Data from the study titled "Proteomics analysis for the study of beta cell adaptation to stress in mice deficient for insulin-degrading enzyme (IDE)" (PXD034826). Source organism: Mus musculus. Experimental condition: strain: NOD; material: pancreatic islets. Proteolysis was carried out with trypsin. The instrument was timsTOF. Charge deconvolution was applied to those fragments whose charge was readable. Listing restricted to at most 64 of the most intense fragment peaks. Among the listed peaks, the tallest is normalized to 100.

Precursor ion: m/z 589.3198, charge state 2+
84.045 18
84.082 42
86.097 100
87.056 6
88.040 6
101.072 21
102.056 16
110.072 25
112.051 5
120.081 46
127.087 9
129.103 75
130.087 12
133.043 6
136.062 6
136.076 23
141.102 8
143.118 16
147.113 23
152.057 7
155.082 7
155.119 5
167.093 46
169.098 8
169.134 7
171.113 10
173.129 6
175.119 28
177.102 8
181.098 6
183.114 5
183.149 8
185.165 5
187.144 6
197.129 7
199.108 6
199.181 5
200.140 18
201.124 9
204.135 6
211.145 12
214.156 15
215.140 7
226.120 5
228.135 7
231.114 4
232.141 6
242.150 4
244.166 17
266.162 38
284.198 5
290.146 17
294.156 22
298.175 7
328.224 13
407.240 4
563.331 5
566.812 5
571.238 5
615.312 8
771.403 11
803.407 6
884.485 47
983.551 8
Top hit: H[+57.0215]VLGVPLDDR (prob. 70%); [+57.0215]-HVLGVPLDDR (prob. 15%)
Source protein: Solute carrier family 2, facilitated glucose transporter member 2 (Slc2a2, P14246) | Residues: 44-53 | Observed mass: 1176.625 Da
Assignments (first sequence): 175.119 y1, 290.146 y2, 615.312 y5, 771.403 y7, 884.485 y8, 983.551 y9, 294.156 b2, 407.240 b3, 563.331 b5, 167.093 a1, 266.162 a2, 86.097 immonium L/I, 88.040 immonium D, 110.072 immonium H